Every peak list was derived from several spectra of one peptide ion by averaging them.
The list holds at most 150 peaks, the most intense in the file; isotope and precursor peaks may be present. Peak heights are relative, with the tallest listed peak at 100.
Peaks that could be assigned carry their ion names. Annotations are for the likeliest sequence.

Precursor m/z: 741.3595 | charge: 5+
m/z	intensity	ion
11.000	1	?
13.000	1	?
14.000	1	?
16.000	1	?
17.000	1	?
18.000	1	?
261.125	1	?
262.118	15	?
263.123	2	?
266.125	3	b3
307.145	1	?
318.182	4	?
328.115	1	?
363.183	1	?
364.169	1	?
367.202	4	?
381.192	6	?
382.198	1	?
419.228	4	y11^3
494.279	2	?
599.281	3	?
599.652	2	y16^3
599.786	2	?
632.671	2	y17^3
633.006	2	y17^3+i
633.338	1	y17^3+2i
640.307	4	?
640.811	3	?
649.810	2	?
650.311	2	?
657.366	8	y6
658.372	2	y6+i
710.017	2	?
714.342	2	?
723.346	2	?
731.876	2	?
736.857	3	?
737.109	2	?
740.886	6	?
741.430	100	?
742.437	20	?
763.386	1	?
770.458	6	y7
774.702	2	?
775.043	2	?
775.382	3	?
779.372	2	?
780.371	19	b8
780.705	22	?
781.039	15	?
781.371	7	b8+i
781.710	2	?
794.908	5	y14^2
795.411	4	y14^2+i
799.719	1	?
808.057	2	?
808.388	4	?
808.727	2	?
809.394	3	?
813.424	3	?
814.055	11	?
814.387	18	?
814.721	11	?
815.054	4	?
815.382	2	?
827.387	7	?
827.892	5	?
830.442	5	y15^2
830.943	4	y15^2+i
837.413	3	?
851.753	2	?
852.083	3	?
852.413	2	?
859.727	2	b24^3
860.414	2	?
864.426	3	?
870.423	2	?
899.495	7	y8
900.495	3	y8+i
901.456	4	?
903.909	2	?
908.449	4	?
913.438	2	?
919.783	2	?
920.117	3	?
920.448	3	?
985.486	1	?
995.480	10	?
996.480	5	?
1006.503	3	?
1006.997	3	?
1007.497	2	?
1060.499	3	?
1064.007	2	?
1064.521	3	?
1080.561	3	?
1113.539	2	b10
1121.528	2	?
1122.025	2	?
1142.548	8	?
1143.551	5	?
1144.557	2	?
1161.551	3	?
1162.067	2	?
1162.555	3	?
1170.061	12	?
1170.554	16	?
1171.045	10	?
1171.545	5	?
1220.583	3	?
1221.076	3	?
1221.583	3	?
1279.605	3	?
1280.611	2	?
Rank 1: AGHTAQVN(+0.98)WFHAAENGDVHAFADEVKELGQSLPR
Assignment confidence: 0.55
Could also be: AGHTAQVNWFHAAEN(+0.98)GDVHAFADEVKELGQSLPR (prob. 0.30)
Protein: Flavohemoprotein (hmp, P24232) | Position in protein: 284-317

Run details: Organism: Escherichia coli. Fragmented using HCD.